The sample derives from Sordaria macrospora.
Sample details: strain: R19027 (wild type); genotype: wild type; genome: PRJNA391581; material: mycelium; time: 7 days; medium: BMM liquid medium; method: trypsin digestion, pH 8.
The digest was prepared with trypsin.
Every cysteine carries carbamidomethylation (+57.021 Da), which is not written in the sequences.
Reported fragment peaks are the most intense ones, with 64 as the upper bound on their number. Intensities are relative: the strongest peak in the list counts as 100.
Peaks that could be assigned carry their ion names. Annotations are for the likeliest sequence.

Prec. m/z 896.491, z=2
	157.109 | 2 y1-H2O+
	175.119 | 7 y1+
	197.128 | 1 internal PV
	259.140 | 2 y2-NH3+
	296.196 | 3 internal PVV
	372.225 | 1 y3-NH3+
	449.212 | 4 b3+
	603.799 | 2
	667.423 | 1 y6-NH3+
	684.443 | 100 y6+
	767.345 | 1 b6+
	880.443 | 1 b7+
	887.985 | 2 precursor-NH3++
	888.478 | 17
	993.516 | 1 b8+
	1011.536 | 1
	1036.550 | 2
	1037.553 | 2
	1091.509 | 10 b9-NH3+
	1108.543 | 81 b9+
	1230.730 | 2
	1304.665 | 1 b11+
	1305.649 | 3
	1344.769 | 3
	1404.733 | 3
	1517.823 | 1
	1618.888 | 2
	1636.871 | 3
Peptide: RYENGFILDPVVITR
Probability correct: 99%
Molecular formula: C82H130N22O23 | Monoisotopic mass: 1790.9679 Da | Intensity explained: 84% | Bond coverage: 7 of 14 | Stretches of unproven order: R1-E3, N4-F6, P10-V11, V12-T14